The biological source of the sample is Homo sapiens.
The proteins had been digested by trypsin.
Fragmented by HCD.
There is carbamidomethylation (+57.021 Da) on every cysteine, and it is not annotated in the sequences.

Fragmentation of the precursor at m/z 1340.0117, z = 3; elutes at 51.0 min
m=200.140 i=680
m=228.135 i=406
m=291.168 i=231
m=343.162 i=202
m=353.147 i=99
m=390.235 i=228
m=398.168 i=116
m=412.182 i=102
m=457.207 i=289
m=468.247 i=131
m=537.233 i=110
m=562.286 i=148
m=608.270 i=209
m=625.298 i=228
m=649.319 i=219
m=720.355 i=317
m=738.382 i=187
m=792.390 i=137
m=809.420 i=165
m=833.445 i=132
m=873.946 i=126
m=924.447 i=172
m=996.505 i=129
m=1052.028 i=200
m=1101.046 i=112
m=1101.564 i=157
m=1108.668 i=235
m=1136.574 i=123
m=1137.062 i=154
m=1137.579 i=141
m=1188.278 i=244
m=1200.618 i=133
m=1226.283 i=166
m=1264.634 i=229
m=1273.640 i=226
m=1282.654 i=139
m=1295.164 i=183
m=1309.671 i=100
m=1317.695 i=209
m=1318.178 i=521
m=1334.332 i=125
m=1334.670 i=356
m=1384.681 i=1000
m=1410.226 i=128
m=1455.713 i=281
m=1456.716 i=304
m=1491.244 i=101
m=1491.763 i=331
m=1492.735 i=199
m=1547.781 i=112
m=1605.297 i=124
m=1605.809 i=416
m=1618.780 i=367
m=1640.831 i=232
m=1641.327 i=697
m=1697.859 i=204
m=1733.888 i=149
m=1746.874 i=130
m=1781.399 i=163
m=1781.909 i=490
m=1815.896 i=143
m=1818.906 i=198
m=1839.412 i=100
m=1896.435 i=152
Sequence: NIDNPALADIYTEHAHQVVVAKYAPSGFYIASGDVSGK
Confidence: 99%
Other possibilities: none in contention
PTMs: none; From protein: WD repeat-containing protein 1 (WDR1, O75083); Species: Homo sapiens
Ion assignments:
200.140	a2
228.135	b2
291.168	y3
343.162	b3
390.235	y4
398.168	int. DNPA
457.207	b4
468.247	int. PALAD
537.233	b5-NH3
562.286	y6
608.270	b6-NH3
625.298	b6
649.319	y7
720.355	y8
738.382	b7
792.390	b8-NH3
809.420	b8
833.445	y9
873.946	y17 2+
924.447	b9
996.505	y10
1101.046	b20 2+
1136.574	b21 2+
1200.618	b22 2+
1273.640	b23-NH3 2+
1317.695	b24 2+
1334.332	parent-NH3 3+
1334.670	parent-NH3 3+ isotope
1384.681	y14
1455.713	y15
1456.716	y15 isotope
1491.244	y28 2+
1547.781	y29 2+
1605.297	y30 2+
1605.809	y30 2+ isotope
1618.780	y16
1640.831	y31 2+
1641.327	b30-NH3 2+
1746.874	y17
1781.399	y34 2+
1781.909	y34 2+ isotope